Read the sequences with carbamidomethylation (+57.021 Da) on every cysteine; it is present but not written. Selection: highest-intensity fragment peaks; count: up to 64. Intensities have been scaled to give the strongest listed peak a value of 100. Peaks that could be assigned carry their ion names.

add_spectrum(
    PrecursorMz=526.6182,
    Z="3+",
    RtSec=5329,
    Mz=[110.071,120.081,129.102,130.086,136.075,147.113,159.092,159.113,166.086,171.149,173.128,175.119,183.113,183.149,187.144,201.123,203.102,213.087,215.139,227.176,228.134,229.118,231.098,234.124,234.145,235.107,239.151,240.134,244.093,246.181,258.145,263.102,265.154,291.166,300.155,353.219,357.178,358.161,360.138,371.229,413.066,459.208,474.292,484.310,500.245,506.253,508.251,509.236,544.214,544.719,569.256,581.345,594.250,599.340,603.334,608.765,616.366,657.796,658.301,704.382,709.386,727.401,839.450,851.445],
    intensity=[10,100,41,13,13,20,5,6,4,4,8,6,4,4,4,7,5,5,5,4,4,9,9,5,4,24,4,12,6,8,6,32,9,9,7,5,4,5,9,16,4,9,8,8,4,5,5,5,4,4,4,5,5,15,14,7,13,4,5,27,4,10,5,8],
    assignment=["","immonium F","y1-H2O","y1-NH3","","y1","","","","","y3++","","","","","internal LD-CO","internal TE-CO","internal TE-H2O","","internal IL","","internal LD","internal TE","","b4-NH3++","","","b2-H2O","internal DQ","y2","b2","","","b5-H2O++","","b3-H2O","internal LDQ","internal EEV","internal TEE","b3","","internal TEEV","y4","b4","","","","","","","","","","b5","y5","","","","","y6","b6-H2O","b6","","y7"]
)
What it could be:
1. KEILDQFTEEVVK 0.99
PTMs: none
Molecular formula: C71H116N16O24
Monoisotopic mass: 1576.8348 Da
Bonds covered: 11 of 12
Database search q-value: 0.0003
Protein: 4-trimethylaminobutyraldehyde dehydrogenase (ALDH9A1, Q2KJH9)
Location: 298-310
Species: Bos taurus
Observed mass: 1576.833 Da
Cleavage: one end was not made by the enzyme

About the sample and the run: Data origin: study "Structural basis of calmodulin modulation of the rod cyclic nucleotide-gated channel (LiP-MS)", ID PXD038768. The specimen is from Bos taurus. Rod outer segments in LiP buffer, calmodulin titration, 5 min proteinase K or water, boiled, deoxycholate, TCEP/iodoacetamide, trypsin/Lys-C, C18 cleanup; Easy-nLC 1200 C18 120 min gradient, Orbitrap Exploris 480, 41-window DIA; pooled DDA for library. Conditions of this sample: material: rod outer segment membranes. The proteins underwent trypsin digestion. Note that the data were acquired on Orbitrap Exploris 480 with HCD fragmentation.